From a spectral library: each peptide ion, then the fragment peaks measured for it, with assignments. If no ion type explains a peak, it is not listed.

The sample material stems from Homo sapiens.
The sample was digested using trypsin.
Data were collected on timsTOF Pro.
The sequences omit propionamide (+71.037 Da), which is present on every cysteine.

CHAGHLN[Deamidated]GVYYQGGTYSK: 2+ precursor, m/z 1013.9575
805.343 <100%> <b7>
1004.949 <57%> <precursor-H2O^2>
690.318 <55%> <b6>
612.299 <27%> <y6>
234.149 <23%> <y2>
903.422 <22%> <y8>
577.228 <18%> <b5>
897.376 <16%> <b16^2>
383.155 <16%> <b3>
961.439 <15%> <b9>
1415.617 <14%> <b12>
722.345 <13%> <y7-H2O>
472.208 <13%> <b9-H2O^2>
498.256 <13%> <y4>
1222.572 <11%> <y11>
440.164 <9%> <b4>
862.360 <8%> <b8>
858.391 <8%> <y16^2>
Confidence in the match: 0.99

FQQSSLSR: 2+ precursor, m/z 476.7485
677.358 <100%> <y6>
549.300 <58%> <y5>
660.334 <30%> <y6-NH3>
788.388 <21%> <y7-NH3>
659.348 <12%> <y6-H2O>
805.417 <12%> <y7>
462.268 <10%> <y4>
394.209 <10%> <y7-H2O^2>
375.236 <7%> <y3>
531.290 <4%> <y5-H2O>
532.274 <3%> <y5-NH3>
262.152 <3%> <y2>
560.247 <3%> <b5-H2O>
Confidence in the match: 0.99

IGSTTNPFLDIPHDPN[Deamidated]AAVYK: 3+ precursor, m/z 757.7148
849.432 <100%> <y15^2>
1112.537 <57%> <y10>
906.456 <42%> <y16^2>
1079.527 <40%> <y20^2>
763.401 <36%> <y7>
957.477 <35%> <y17^2 M+1>
557.273 <28%> <y10^2 M+1>
556.775 <25%> <y10^2>
556.275 <24%> <b6-H2O>
956.981 <23%> <y17^2>
574.279 <22%> <b6>
751.712 <22%> <precursor-H2O^3>
613.319 <21%> <y11^2>
746.381 <20%> <y7-NH3>
1046.520 <18%> <b10>
551.318 <14%> <y5>
878.427 <14%> <y8>
341.181 <13%> <b4-H2O>
442.230 <12%> <b5-H2O>
460.241 <10%> <b5>
727.365 <8%> <y13^2>
310.180 <8%> <y2>
746.358 <7%> <b14-NH3^2>
562.227 <7%> <internal PHDPN[Deamidated]>
Confidence in the match: 0.95

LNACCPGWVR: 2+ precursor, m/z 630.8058
614.342 <100%> <y5>
788.385 <70%> <y6>
962.435 <54%> <y7>
1033.470 <37%> <y8>
517.289 <11%> <y4>
299.174 <10%> <b3>
460.266 <8%> <y3>
574.259 <7%> <y9^2>
228.135 <6%> <b2>
274.190 <6%> <y2>
445.226 <5%> <a4>
360.133 <5%> <internal NAC>
481.722 <5%> <y7^2>
1147.534 <4%> <y9>
473.217 <4%> <b4>
Confidence in the match: 0.99

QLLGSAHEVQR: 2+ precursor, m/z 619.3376
883.435 <100%> <y8>
610.831 <100%> <precursor-NH3^2>
668.347 <69%> <y5>
996.529 <57%> <y9>
739.379 <49%> <y6>
826.417 <26%> <y7>
610.333 <23%> <precursor-H2O^2>
334.678 <20%> <y5^2>
482.264 <19%> <b5-NH3>
866.419 <18%> <y8-NH3>
338.206 <17%> <b3-NH3>
979.511 <17%> <y9-NH3>
370.195 <13%> <y6^2>
404.704 <12%> <y7-H2O^2>
413.712 <12%> <y7^2>
498.770 <12%> <y9^2>
338.148 <9%> <internal AHE>
402.248 <8%> <y3>
978.507 <7%> <y9-H2O>
Confidence in the match: 0.99

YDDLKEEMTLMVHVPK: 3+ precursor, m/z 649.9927
579.360 <100%> <y5>
710.403 <96%> <y6>
394.126 <92%> <b3>
467.243 <70%> <internal MVHV>
368.177 <66%> <internal MVH>
893.385 <57%> <b7>
336.205 <45%> <internal VHV>
244.167 <42%> <y2>
1125.468 <38%> <b9>
823.485 <36%> <y7>
480.294 <33%> <y4>
721.379 <28%> <y12^2>
764.348 <23%> <b6>
803.367 <20%> <b13^2>
563.237 <20%> <b9^2>
1024.422 <20%> <b8>
343.236 <18%> <y3>
355.709 <16%> <y6^2>
463.274 <16%> <y4-NH3>
924.530 <15%> <y8>
844.395 <15%> <b14-NH3^2>
892.954 <14%> <y15^2>
481.257 <14%> <internal LMVH>
Confidence in the match: 0.99